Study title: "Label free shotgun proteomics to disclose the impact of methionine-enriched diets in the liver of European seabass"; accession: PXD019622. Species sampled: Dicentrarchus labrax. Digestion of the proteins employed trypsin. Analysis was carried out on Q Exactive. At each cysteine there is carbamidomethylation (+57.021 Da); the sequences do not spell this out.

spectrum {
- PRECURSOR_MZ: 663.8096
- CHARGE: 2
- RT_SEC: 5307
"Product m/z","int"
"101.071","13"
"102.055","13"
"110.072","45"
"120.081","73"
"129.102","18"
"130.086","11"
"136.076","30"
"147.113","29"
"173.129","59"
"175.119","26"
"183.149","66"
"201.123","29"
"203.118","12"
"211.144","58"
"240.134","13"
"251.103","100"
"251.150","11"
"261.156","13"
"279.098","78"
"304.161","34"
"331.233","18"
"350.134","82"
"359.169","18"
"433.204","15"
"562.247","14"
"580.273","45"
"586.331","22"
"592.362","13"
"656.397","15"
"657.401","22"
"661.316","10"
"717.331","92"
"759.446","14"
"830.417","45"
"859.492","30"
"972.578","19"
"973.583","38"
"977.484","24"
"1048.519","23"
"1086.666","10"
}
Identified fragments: {"175.119": "y_1 +R", "304.161": "y_2 +E", "433.204": "y_3 +E", "580.273": "y_4 +F", "717.331": "y_5 +H", "359.169": "y_5^2", "830.417": "y_6 +I", "977.484": "y_7 +F", "1048.519": "y_8 +A", "279.098": "b_2 +DY", "350.134": "b_3 +A", "251.103": "a_2", "251.150": "internal-IH", "102.055": "imm(E)", "110.072": "imm(H)", "120.081": "imm(F)", "136.076": "imm(Y)"}
Matches: {"DYAFIHFEER": "almost certain"}
Monoisotopic mass: 1325.6041 Da; Matched intensity: 58%; Bonds covered: 8 of 9; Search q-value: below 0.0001